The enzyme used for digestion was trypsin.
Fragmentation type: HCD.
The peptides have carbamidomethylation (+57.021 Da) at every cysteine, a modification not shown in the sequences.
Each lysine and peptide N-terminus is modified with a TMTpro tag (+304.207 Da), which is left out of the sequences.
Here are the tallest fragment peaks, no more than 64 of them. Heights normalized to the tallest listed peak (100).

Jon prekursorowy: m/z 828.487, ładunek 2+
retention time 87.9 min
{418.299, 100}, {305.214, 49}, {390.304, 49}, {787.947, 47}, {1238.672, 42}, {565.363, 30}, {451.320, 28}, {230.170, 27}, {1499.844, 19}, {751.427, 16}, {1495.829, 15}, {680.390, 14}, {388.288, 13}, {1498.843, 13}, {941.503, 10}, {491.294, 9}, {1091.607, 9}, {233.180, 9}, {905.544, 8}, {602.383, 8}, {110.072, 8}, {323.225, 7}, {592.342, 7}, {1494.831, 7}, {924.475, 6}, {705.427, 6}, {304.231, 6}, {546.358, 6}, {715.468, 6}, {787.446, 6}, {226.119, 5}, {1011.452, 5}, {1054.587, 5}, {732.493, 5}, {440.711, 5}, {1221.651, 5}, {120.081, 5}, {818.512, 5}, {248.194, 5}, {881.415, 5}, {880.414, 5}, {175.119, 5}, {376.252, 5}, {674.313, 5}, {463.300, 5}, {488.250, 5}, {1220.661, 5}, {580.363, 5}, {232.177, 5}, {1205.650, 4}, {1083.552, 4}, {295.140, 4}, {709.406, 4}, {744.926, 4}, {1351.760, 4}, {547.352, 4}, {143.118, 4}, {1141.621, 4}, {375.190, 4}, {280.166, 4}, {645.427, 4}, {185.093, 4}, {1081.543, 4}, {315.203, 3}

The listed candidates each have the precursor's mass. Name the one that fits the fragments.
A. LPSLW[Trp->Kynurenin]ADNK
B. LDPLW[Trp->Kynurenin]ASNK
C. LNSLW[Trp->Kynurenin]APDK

A
b and y ion matches: 14 for A, 6 for B and 4 for C.

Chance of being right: 90%
Fragment matches: 185.093 = PS internal; 305.214 = cleaved tag; 390.304 = a1; 418.299 = b1; 451.320 = y1; 488.250 = PSLW[Trp->Kynurenin] internal; 547.352 = y2-H2O; 565.363 = y2; 602.383 = b3; 674.313 = PSLW[Trp->Kynurenin]AD internal; 680.390 = y3; 715.468 = b4; 751.427 = y4; 905.544 = b5; 924.475 = y5-NH3; 941.503 = y5; 1054.587 = y6; 1091.607 = b7; 1141.621 = y7; 1205.650 = b8; 1220.661 = y8-H2O; 1221.651 = y8-NH3; 1238.672 = y8